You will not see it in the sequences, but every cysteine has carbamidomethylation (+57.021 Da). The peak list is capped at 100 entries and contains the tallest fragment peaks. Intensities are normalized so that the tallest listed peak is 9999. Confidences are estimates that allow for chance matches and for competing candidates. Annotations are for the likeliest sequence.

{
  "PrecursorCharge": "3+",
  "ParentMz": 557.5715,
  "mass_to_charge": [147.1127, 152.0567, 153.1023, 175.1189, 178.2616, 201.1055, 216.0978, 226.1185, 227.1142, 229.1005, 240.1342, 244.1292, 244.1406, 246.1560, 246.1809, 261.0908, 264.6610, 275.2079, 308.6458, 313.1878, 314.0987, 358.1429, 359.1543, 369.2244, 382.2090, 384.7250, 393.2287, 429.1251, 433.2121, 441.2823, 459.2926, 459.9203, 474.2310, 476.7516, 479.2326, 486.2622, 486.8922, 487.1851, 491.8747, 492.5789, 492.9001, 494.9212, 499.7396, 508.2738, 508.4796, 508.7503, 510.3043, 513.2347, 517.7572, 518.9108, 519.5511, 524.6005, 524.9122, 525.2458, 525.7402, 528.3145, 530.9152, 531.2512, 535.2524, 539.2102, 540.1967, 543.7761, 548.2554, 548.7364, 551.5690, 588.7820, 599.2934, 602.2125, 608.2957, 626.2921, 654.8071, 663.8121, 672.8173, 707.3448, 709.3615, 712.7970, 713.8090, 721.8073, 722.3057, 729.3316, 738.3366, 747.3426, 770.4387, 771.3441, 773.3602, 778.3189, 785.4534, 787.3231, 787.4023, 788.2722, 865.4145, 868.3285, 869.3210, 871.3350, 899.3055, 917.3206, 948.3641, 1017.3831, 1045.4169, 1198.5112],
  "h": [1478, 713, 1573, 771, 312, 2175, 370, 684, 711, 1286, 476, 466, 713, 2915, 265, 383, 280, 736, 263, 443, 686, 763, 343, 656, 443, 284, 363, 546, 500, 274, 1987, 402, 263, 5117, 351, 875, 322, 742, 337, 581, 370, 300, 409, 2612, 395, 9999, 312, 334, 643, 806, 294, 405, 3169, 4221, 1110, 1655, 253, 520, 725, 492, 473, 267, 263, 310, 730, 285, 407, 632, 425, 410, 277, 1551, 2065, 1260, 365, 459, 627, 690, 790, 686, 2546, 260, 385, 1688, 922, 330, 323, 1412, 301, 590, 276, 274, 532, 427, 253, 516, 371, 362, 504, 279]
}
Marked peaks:
- parent-H3PO4+++ 13C, 525.2458
- parent-H3PO4+++, 524.9122
- y13-H3PO4++, 738.3366
- a2, 201.1055
- y12-H3PO4++, 672.8173
- y4, 459.2926
- y5-H3PO4, 528.3145
- y1, 147.1127
- y13++, 787.3231
- b2, 229.1005
- y9-H3PO4++, 486.2622
- y12++ 13C, 722.3057
- b3, 358.1429
- b4, 487.1851
- y2, 275.2079
- parent-H2O+++, 551.5690
- y9++, 535.2524
- y12++, 721.8073
- b5, 602.2125
- b13-H3PO4++, 713.8090
- b7, 788.2722
- b8, 917.3206
- b9, 1045.4169
- y7-H2O++, 433.2121
- y12-H2O++, 712.7970
- int. PSK, 313.1878
- y5, 626.2921
- y7-H3PO4++, 393.2287
- y13-H2O++, 778.3189
- y7-H3PO4, 785.4534
- y5-H3PO4++, 264.6610
- y7-H2O, 865.4145
- y4-H2O, 441.2823
- y10-H3PO4++, 543.7761
- b8-H2O, 899.3055
What it could be:
1. PMEEDGEEKS(ph)PSKK, probability 0.98
Elemental formula: C65H108N17O30PS; Mass error: +1.2 ppm; Explained intensity: 40%; Order not fixed by the main ion series: G6-E7, P11-S12

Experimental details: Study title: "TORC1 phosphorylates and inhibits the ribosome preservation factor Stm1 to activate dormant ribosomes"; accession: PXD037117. The study's record names Saccharomyces cerevisiae and Homo sapiens. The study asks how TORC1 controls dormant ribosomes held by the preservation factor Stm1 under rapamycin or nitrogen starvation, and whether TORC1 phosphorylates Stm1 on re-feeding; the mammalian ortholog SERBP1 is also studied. Recorded for this sample: extract: phosphopeptides (Fe(III)-IMAC enrichment). Spectrometer: Orbitrap Fusion Lumos.